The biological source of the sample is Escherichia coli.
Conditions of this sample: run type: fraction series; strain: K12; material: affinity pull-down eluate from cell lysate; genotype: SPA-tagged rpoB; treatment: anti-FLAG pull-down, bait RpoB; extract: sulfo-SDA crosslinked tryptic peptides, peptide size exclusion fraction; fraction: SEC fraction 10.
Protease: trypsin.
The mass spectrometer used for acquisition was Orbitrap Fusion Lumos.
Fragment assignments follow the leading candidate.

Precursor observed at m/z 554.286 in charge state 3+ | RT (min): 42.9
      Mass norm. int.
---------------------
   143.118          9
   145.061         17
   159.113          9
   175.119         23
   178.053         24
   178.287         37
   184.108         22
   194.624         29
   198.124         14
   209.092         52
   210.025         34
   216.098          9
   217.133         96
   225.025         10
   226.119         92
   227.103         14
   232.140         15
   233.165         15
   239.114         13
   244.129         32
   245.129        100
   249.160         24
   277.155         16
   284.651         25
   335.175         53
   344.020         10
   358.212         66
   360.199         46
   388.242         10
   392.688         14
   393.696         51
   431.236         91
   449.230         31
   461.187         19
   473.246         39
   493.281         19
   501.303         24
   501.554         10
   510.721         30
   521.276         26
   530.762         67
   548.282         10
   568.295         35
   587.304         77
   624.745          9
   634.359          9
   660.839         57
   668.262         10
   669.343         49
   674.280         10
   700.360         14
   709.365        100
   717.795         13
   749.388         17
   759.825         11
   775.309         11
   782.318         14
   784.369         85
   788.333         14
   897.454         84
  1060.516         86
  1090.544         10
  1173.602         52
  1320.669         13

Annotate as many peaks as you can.
175.119: y(1)
232.140: y(2)
360.199: y(4)
431.236: y(5)
568.295: y(6)
284.651: y(6)²⁺
669.343: y(7)
335.175: y(7)²⁺
784.369: y(8)
392.688: y(8)²⁺
897.454: y(9)
449.230: y(9)²⁺
1060.516: y(10)
530.762: y(10)²⁺
1173.602: y(11)
587.304: y(11)²⁺
1320.669: y(12)
660.839: y(12)²⁺
709.365: y(13)²⁺
473.246: y(13)³⁺
244.129: b(2)
700.360: y(13)-H2O²⁺
226.119: b(2)-H2O
227.103: b(2)-NH3
548.282: p-H2O³⁺
217.133: int PF-CO
239.114: int TH
245.129: int PF
249.160: int LY-CO
277.155: int LY
358.212: int PFL
521.276: int PFLY
634.359: int PFLYL
749.388: int PFLYLD

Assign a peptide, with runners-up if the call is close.
DKPFLYLDTHAGAGR - secure